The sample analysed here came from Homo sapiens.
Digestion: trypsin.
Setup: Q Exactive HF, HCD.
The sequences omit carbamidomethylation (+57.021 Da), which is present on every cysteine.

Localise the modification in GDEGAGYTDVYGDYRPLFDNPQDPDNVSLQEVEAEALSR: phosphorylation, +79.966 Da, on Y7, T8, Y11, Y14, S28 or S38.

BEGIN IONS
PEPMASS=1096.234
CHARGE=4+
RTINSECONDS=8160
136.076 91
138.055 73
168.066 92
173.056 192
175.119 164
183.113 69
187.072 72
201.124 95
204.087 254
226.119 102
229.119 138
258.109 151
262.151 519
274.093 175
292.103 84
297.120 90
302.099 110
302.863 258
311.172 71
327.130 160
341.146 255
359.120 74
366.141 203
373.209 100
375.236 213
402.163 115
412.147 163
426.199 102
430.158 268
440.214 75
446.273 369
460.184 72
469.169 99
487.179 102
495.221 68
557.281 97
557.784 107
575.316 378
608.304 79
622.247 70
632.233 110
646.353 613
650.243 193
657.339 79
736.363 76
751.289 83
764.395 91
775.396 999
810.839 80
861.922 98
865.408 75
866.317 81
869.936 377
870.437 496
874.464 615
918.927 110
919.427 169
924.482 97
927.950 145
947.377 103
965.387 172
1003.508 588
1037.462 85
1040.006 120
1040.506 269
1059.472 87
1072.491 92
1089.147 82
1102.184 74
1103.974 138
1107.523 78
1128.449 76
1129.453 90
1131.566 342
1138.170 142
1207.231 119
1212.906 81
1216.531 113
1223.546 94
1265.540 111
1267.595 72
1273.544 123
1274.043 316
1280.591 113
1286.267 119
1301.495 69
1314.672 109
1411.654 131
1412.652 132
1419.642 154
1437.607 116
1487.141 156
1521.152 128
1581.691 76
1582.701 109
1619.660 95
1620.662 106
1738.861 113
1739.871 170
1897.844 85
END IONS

Modification site S28, peptide GDEGAGYTDVYGDYRPLFDNPQDPDNVS[Phospho]LQEVEAEALSR. Take y6 at 646.353, y7 at 775.396 and y8 at 874.464: this evidence fits S28 and not S38. Take y16^2+ at 918.927, b23^2+ at 1273.544 and y12 at 1411.654: this evidence fits S28 and not Y14. Judged by y16^2+ at 918.927, b23^2+ at 1273.544 and y12 at 1411.654, the fit is to S28 and not to Y11.

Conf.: 99%
Fragment matches: 136.08 (imm Y); 173.06 (b2); 175.12 (y1); 183.11 (LS-18 internal); 187.07 (EG internal); 201.12 (LS internal); 226.12 (PQ internal); 229.12 (EV internal); 258.11 (QE internal); 262.15 (y2); 302.10 (b3); 327.13 (DNP internal); 341.15 (PQD internal); 359.12 (b4); 375.24 (y3); 402.16 (a5); 412.15 (b5-18); 426.20 (PDNV internal); 430.16 (b5); 446.27 (y4); 469.17 (b6-18); 487.18 (b6); 557.28 (y10-18^2+); 557.78 (y10-18^2+ isotope); 575.32 (y5); 622.25 (a7); 632.23 (b7-18); 646.35 (y6); 650.24 (b7); 657.34 (y12-98^2+); 751.29 (b8); 775.40 (y7); 866.32 (b9); 869.94 (y16-98^2+); 870.44 (y16-98^2+ isotope); 874.46 (y8); 918.93 (y16^2+); 919.43 (y16^2+ isotope); 947.38 (b10-18); 965.39 (b10); 1003.51 (y9); 1040.01 (y19-98^2+); 1040.51 (y19-98^2+ isotope); 1128.45 (b11); 1129.45 (b11 isotope); 1131.57 (y10); 1273.54 (b23^2+); 1274.04 (b23^2+ isotope); 1411.65 (y12); 1412.65 (y12 isotope); 1619.66 (b15); 1620.66 (b15 isotope); 1738.86 (y16-98); 1739.87 (y16-98 isotope)